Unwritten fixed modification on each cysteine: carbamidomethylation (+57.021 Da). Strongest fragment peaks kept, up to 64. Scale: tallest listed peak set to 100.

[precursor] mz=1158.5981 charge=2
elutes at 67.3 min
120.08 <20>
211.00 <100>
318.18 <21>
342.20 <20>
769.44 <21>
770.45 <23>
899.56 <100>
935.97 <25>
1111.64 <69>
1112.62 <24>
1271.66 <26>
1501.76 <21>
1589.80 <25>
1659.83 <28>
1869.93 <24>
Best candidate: GLFEPIASTECPDPATAVVTLK (prob. 0.90)
PTMs: only the fixed ones
Chemical formula: C103H166N24O34S
Precursor error: +4.2 ppm
Intensity explained: 57%
Bonds covered: 7 of 21
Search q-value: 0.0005
Precursor neutral mass: 2315.182 Da
Annotation:
immonium F: 120.08
b3: 318.18
y9: 899.56
y11: 1111.64
y12: 1271.66
y14: 1501.76
y16: 1659.83
y18: 1869.93

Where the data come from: Sample source (organism): Brucella abortus. The sample: strain: 104-M; material: cells. The proteins underwent trypsin digestion. Measured on Q Exactive.